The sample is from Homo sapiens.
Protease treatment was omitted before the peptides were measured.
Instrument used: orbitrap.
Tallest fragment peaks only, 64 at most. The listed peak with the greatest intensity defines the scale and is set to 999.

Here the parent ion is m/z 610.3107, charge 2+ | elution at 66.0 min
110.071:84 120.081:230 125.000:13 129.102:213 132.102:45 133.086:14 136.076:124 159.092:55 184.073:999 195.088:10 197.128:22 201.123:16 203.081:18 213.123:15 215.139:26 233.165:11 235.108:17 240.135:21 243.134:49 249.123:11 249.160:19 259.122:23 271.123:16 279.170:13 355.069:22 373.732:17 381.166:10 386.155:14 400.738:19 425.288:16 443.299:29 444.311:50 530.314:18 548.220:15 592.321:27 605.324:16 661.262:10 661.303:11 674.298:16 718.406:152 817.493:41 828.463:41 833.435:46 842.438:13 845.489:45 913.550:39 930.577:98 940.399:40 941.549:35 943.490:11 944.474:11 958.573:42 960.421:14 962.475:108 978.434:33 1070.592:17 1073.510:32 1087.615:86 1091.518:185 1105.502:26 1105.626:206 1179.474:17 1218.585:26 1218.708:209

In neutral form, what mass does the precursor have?
Subtract 1.00728 from the m/z and multiply the result by 2: 1218.607 Da.

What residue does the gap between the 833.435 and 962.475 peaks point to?
The gap amounts to 129.040; the matching residue is glutamate (E) at residue mass 129.043.

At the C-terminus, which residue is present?
Leucine or isoleucine, i.e. L/I.

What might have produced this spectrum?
{"KEEDMRLWL": "99%"}

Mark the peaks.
[(132.102, "y1"), (159.092, "imm W"), (240.135, "b2-H2O"), (718.406, "y5"), (833.435, "y6"), (944.474, "y7-H2O"), (962.475, "y7"), (1073.510, "y8-H2O"), (1091.518, "y8")]

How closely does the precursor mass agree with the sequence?
The error is +0.1 ppm, given a calculated m/z of 610.3106.

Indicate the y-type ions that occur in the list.
y1, y5, y6, y7 and y8.

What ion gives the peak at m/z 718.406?
The ion observed at m/z 718.406 is y5. It represents the last 5 residues (MRLWL), charge 1+.